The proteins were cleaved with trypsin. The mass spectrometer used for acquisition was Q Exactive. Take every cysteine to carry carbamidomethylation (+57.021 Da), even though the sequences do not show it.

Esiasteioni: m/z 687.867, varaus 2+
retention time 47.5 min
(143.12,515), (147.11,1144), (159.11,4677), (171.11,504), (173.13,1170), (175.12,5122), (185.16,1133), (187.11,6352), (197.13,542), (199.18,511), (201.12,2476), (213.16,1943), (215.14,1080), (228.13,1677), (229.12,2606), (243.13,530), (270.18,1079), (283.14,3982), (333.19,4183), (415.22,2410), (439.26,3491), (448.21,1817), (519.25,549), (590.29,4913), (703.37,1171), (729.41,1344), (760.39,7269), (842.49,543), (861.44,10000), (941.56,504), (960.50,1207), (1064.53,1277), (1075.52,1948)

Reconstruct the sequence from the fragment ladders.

The uncharged mass of the precursor at m/z 687.867 (2+) is 1373.719 Da.

y series, read from the C-terminus, starting from water plus a proton (19.018):
y1 175.12: +156.10 = R
y3 333.19: +158.07 = a gap (could be A + S, or G + T, in either order)
y4 448.21: +115.02 = D
y5 519.25: +71.04 = A
y6 590.29: +71.04 = A
y7 703.37: +113.08 = L/I
y8 760.39: +57.02 = G
y9 861.44: +101.05 = T
y10 960.50: +99.06 = V
y11 1075.52: +115.02 = D
From the last y ion to the intact peptide (MH+): 299.21 = residues not identified by this step

b series from the N-terminal end, starting value H+ (1.007):
b2 187.11: +186.10 = a gap (could be S + V, in either order)
b4 415.22: +228.11 = a gap (could be D + L/I, or E + V, or M + P, in either order)

Given the precursor mass, the b ion at 187.11 and the y ion at 1075.52 break bonds that are 113.10 apart: L/I

From these steps alone: [186.10 Da]LDVTGLAAD[158.07 Da]R. Any L could be I.

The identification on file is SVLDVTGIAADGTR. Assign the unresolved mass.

186.10: SV, 186.100 by calculation
158.07: GT, 158.069 by calculation
Calculated mass 1373.715 Da; observed 1373.719 Da.

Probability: 99%
Marked peaks:
  143.12 internal GI-CO
  159.11 a2
  171.11 internal GI
  173.13 internal VT-CO
  175.12 y1
  185.16 internal VL-CO
  187.11 b2
  201.12 internal VT
  213.16 internal VL
  229.12 internal LD
  333.19 y3
  415.22 b4
  448.21 y4
  519.25 y5
  590.29 y6
  703.37 y7
  760.39 y8
  861.44 y9
  960.50 y10
  1075.52 y11